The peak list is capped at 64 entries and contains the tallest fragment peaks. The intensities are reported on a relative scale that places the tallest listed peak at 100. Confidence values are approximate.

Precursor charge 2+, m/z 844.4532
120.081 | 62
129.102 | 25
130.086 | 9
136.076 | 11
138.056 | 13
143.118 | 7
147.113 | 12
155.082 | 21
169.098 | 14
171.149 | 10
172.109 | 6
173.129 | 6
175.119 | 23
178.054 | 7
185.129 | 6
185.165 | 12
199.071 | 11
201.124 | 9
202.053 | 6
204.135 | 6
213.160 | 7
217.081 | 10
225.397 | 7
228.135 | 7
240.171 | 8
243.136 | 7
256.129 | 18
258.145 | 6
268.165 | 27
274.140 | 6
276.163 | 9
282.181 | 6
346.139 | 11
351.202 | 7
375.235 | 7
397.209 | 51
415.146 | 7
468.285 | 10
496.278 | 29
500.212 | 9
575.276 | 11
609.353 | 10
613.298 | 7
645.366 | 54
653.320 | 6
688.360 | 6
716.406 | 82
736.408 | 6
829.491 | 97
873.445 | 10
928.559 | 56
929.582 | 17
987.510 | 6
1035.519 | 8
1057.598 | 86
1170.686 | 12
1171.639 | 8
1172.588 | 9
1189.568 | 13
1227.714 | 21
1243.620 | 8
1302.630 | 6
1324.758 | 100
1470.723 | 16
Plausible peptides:
1. ESFPGLEVIAGNVVTR: 99%
Mods: none; Molecular formula: C75H122N20O24; Source protein: Inosine-5'-monophosphate dehydrogenase 2 (IMD2, P38697); Protein positions: 296-311; Precursor neutral mass: 1686.892 Da; Residues whose order the peaks leave open: E1-S2, G11-V13
Assignments: 1324.758 -> y13 | 829.491 -> y8 | 1057.598 -> y10 | 716.406 -> y7 | 120.081 -> imm F | 928.559 -> y9 | 645.366 -> y6 | 397.209 -> internal-PGLE | 496.278 -> internal-PGLEV | 268.165 -> internal-PGL | 175.119 -> y1 | 155.082 -> internal-PG | 1227.714 -> y12 | 1170.686 -> y11 | 185.165 -> internal-VI-CO | 346.139 -> b3-H2O | 199.071 -> b2-H2O | 217.081 -> b2 | 500.212 -> b5-H2O | 276.163 -> y2 | 201.124 -> internal-VT | 375.235 -> y3 | 243.136 -> internal-LE | 213.160 -> internal-VI | 613.298 -> b6-H2O | 173.129 -> internal-VT-CO | 185.129 -> internal-IA | 736.408 -> y14^2+

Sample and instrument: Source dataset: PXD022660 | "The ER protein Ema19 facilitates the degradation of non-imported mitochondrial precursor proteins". Organisms in this study: Chlamydomonas reinhardtii and Saccharomyces cerevisiae. The sample: material: cell lysate; medium: full medium with 2% glucose; extract: GFP-Trap co-immunoprecipitation, on-bead tryptic digest. The proteins underwent trypsin digestion. Which instrument? Q Exactive HF. Processing: isotope clusters collapsed and converted to charge 1; other peaks left as measured.